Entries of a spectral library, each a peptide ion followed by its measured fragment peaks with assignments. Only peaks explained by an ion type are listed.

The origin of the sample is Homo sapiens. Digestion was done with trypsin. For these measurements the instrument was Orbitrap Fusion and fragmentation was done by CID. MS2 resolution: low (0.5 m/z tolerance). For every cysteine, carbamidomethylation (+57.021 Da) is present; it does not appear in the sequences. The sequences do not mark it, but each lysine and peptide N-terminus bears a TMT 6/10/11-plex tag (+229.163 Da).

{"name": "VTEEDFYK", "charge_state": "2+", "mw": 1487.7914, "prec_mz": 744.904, "mzs": [301.26,329.25,376.31,430.30,531.34,539.29,559.33,686.34,687.36,735.97,801.24,802.42,803.27,804.46,930.27,931.33,950.46,1059.17,1060.18,1113.24,1114.26,1160.26,1161.34], "intensities": [9,19,20,6,4,15,20,100,14,33,19,7,91,9,22,4,18,11,4,12,4,45,12], "annotation": ["a1","b1","y1","b2","a3","y2","b3","y3","y3 13C","precursor-H2O++","y4","y4 13C","b5","b5 13C","y5","y5 13C","b6","y6","y6 13C","b7","b7 13C","y7","y7 13C"]}
Match confidence: 99%

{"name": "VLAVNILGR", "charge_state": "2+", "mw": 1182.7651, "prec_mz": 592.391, "mzs": [301.30,329.26,442.41,513.27,514.37,583.61,612.37,671.17,726.56,742.35,839.47,855.32,856.43,952.41], "intensities": [15,33,25,34,13,100,14,23,62,34,26,64,20,13], "annotation": ["a1","b1","b2","b3","b3 13C","precursor-H2O++","b4","y6","b5","y7","b6","y8","y8 13C","b7"]}
Match confidence: 99%

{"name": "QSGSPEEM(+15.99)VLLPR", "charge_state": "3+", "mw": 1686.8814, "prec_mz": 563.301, "mzs": [272.20,385.31,386.37,498.34,499.45,546.57,550.22,589.34,590.47,595.95,597.42,652.61,708.95,744.44,815.35], "intensities": [23,55,6,22,5,40,16,14,4,69,9,100,44,5,4], "annotation": ["y2","y3","y3 13C","y4","y4 13C","b8++","y9++","b4","b4 13C","b9++","y5","b10++","b11++","y6","b6"]}
Match confidence: 99%